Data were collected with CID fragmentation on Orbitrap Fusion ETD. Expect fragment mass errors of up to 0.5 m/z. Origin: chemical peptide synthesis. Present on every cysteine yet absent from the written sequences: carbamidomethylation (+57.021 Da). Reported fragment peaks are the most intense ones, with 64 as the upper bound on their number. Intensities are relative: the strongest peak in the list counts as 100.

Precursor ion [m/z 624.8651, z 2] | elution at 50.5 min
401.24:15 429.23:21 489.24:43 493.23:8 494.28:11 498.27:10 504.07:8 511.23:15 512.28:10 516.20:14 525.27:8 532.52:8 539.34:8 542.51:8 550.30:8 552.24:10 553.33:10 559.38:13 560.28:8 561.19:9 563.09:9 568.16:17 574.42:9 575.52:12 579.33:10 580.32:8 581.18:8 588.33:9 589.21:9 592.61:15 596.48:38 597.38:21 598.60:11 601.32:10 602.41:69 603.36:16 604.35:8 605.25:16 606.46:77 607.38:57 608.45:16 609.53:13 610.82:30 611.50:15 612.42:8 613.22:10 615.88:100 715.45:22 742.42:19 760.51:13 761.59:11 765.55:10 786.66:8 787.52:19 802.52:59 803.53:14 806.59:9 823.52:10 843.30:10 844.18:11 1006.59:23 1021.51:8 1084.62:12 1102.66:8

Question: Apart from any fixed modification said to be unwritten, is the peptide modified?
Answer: No modification to report.

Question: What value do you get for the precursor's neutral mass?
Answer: By the relation M = (m/z − 1.00728) × 2, M is 1247.716 Da.

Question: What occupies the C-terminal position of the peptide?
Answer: Lysine, i.e. K.

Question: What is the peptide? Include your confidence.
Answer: ELGFSILTQLK
Posterior probability: 0.99

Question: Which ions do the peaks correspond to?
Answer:
429.23,b4-H2O+
489.24,y4+
516.20,b5-H2O+
602.41,y5+
603.36,y5+ 13C
615.88,precursor-H2O++
715.45,y6+
742.42,b7-H2O+
760.51,b7+
802.52,y7+
803.53,y7+ 13C
1006.59,y9+
1084.62,b10-H2O+

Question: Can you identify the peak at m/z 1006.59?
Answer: The peak at m/z 1006.59 is the ion y9+, which here means the last 9 residues (GFSILTQLK), charge 1+.

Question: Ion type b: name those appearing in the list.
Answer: b7.

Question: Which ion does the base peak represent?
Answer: It is precursor-H2O++ at m/z 615.88: the whole peptide after loss of water.